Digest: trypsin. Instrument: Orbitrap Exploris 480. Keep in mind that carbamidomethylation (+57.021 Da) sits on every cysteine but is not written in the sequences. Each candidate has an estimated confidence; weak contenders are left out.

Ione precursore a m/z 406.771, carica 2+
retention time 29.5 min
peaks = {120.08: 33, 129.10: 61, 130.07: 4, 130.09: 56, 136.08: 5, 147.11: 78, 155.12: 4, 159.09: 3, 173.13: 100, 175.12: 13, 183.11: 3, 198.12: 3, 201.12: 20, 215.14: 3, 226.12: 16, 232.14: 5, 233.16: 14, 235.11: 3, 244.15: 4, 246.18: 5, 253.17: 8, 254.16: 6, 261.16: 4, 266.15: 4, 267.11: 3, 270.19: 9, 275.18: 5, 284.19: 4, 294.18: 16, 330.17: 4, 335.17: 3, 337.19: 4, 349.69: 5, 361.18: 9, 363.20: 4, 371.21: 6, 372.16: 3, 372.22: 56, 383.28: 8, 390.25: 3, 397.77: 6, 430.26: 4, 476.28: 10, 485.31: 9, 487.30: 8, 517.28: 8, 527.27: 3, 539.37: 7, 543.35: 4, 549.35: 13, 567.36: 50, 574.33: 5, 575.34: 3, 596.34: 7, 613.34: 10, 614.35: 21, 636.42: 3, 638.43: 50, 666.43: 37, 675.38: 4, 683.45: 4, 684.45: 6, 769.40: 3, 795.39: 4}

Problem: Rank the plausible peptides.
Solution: IRLPSVK (fairly confident, 85%) / anything else (doubtful, 15%)

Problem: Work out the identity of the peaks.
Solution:
147.11	y1
246.18	y2
430.26	y4
543.35	y5
270.19	b2
383.28	b3
567.36	b5
284.19	b5^2
666.43	b6
129.10	y1-H2O
130.09	y1-NH3
253.17	b2-NH3
549.35	b5-H2O
275.18	b5-H2O^2
539.37	a5
638.43	a6
397.77	precursor-H2O^2

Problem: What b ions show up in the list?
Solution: b2, b3, b5 and b6.

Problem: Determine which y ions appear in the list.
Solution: y1, y2, y4 and y5.

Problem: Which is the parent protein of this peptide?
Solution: Complement component c3b, tandem duplicate 1 (LOC127354096, A0A8C4GSL5), residues 311 to 317 (other genes whose proteins hold it: 1).

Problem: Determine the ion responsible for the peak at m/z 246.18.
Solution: At m/z 246.18 the ion is y2, which denotes the last 2 residues (VK), charge 1+.